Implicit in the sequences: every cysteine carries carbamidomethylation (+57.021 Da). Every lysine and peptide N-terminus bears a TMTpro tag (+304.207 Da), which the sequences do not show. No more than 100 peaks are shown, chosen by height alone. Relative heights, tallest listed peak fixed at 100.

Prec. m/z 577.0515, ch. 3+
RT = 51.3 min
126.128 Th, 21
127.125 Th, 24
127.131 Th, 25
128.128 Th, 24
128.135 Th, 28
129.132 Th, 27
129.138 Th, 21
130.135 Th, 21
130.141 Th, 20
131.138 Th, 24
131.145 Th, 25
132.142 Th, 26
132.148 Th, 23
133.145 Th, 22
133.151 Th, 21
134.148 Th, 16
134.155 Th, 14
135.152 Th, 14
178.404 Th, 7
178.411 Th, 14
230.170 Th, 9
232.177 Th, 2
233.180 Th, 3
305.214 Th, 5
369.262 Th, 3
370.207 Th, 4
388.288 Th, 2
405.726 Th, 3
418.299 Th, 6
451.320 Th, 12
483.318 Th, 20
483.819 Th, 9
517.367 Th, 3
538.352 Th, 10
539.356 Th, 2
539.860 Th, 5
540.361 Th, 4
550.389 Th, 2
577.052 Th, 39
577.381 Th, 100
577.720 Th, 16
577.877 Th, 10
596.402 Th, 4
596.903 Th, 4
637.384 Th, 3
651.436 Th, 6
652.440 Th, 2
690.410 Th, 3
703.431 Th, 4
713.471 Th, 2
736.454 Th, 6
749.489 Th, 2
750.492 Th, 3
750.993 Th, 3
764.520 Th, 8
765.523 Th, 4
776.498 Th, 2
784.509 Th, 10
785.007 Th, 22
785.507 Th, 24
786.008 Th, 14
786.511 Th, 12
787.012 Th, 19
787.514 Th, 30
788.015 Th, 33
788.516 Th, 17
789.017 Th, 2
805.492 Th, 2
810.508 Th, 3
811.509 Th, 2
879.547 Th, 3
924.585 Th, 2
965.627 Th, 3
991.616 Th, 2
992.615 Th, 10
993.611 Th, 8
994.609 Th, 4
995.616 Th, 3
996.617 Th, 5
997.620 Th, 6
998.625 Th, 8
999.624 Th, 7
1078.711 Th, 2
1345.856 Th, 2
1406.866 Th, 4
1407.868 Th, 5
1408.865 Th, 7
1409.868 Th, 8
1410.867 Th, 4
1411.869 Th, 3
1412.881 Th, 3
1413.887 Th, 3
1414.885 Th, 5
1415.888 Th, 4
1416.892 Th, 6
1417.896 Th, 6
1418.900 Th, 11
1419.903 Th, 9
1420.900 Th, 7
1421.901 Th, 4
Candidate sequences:
1. KLDLISK: 0.80
2. KLDILSK: 0.20
I/L variants: identical fragment masses.
Observed mass: 1728.133 Da
Ion assignments (top candidate):
577.05 parent³⁺
128.14 reporter
129.13 reporter
132.14 reporter
131.15 reporter
127.13 reporter
131.14 reporter
127.13 reporter
128.13 reporter
132.15 reporter
133.15 reporter
126.13 reporter
129.14 reporter
130.14 reporter
133.15 reporter
483.32 b3²⁺
130.14 reporter
134.15 reporter
134.16 reporter
135.15 reporter
451.32 y1
538.35 y2
483.82 b3²⁺ isotope
764.52 y4
651.44 y3
305.21 whole tag
539.86 b4²⁺
765.52 y4 isotope
596.40 b5²⁺
596.90 b5²⁺ isotope
540.36 b4²⁺ isotope
965.63 b3
369.26 b1²⁺
879.55 y5
539.36 y2 isotope
1078.71 b4
652.44 y3 isotope

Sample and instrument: The specimen is from Homo sapiens. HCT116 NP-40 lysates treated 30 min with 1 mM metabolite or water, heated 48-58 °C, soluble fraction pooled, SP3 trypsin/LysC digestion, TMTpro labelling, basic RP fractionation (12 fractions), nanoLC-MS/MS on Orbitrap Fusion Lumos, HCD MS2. Sample conditions: strain: HCT116; material: cell lysate; extract: soluble fraction after 48-58 °C heat gradient; multiplexed treatments: water control, O-acetyl-ADP-ribose, ADP-ribose, nicotinamide, NAD, AMP (1 mM each). Peptides were produced with trypsin as the protease. Which instrument and fragmentation? Orbitrap Fusion Lumos and HCD.